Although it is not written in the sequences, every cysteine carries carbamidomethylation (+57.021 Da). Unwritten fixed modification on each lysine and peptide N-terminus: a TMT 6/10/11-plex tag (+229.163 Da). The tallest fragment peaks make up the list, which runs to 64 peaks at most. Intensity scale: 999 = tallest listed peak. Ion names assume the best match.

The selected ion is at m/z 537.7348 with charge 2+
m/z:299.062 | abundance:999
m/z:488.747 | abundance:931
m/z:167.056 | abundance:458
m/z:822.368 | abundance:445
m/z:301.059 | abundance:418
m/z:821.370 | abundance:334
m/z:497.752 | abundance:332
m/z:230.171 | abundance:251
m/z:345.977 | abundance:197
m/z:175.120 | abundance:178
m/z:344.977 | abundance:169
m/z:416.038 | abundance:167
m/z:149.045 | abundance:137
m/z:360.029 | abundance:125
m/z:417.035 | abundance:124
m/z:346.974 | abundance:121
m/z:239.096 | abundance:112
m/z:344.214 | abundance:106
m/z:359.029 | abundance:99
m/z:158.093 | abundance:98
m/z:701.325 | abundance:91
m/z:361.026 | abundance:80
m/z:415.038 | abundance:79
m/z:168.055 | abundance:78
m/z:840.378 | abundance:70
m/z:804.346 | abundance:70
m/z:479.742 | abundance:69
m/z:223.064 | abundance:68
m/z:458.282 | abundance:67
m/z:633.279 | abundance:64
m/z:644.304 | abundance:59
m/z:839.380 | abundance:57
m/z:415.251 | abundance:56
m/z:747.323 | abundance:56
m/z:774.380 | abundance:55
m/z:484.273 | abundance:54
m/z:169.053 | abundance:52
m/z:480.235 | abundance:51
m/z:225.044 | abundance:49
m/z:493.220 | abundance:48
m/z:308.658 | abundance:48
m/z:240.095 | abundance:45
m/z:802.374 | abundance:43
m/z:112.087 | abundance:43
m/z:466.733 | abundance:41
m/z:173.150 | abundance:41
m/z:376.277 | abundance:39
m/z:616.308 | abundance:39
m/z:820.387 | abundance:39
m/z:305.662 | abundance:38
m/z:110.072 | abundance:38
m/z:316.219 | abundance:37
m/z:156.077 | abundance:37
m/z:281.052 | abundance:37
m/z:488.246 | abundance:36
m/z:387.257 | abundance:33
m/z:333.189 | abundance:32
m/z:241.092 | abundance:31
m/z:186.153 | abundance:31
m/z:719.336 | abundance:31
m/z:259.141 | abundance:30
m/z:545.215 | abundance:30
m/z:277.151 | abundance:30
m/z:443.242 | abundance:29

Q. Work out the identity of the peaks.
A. 175.120 -> y1 +R | 333.189 -> y3 +GT | 493.220 -> y4 +C | 344.214 -> b1 +N | 415.251 -> b2 +A | 158.093 -> y1-17 | 259.141 -> y2-17 | 633.279 -> y6-98 | 484.273 -> b3-98 | 644.304 -> b4-98 | 701.325 -> b5-98 | 802.374 -> b6-98 | 316.219 -> a1 | 387.257 -> a2 | 488.747 -> precursor-98^2 | 112.087 -> imm(R-17) | 230.171 -> whole tag

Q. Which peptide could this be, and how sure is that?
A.
1. NAS[+79.9663]CGTR (0.99)

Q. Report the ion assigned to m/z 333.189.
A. m/z 333.189 is due to y3, that is, the last 3 residues (GTR), charge 1+.

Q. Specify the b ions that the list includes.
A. b1 and b2.

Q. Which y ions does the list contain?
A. y1, y3 and y4.